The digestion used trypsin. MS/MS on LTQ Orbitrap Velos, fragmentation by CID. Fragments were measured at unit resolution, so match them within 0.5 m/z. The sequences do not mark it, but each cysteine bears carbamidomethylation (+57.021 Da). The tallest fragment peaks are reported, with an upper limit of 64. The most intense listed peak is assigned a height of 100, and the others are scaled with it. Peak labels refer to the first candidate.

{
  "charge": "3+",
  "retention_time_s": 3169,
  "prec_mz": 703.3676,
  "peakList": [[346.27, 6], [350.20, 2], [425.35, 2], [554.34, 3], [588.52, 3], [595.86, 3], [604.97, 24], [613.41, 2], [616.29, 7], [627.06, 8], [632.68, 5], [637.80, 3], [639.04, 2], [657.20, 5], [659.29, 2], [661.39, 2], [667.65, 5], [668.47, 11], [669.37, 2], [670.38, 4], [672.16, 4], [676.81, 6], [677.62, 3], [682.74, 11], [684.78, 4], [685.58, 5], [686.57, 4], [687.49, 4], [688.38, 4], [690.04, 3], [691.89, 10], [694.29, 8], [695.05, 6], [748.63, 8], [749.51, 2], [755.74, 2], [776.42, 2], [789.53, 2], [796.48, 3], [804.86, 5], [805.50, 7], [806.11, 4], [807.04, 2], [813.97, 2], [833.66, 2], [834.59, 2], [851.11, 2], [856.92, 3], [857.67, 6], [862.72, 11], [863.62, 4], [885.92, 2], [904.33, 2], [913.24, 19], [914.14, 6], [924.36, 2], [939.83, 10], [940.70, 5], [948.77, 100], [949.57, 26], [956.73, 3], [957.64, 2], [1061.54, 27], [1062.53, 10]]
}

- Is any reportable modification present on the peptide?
  No, none to report.

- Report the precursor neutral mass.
  First m/z − 1.00728, then × 3: 2107.081 Da.

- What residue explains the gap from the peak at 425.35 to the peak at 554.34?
  Gap of 128.99 observed, consistent with residue mass 129.04 for glutamate (E).

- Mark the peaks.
  948.77 (y16++); 913.24 (y15++); 862.72 (y14++); 682.74 (y11-H2O++ or y11-NH3++); 939.83 (y16-H2O++ or y16-NH3++); 627.06 (y10++); 554.34 (y4); 613.41 (b6); 425.35 (y3); 924.36 (y7)

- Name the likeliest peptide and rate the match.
  VIATDINESKLQELESYR, probability 0.99

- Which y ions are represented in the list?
  y3, y4, y7, y10, y14, y15 and y16.